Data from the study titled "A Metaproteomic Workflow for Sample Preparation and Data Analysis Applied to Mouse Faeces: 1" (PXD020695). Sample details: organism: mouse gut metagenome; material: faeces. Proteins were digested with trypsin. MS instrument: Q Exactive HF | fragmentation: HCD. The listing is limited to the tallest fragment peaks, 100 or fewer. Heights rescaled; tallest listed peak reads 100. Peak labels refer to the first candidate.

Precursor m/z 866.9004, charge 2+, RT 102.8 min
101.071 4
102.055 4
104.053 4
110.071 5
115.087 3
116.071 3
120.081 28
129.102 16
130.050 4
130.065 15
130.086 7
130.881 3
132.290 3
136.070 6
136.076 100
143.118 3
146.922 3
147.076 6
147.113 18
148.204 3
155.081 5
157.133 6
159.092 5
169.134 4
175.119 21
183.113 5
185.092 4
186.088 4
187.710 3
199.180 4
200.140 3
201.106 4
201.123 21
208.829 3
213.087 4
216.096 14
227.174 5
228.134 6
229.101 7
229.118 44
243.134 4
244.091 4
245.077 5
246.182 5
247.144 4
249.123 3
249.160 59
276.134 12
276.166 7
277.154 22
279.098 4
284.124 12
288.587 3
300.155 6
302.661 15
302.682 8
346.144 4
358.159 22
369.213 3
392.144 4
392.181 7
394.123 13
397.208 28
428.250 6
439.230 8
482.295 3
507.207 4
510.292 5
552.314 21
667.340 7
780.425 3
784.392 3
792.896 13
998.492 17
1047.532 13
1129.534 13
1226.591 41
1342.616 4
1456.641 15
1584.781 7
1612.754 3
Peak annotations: y1 (175.119); y2 (276.166); y3 (439.230); y4 (552.314); y5 (667.340); y6 (780.425); b2 (277.154); b3 (392.181); b4 (507.207); a2 (249.160); internal-YDD (394.123); imm. M (104.053); imm. Y (136.076)
Peptide call: IYDDPDM[Oxidation]SLDLYTR, probable
Elemental formula: C75H113N17O28S
Calculated monoisotopic mass: 1731.7662 Da
Precursor mass error: +11.6 ppm
Share of listed intensity explained: 33%
Bond coverage: 9 of 13
Observed mass: 1731.786 Da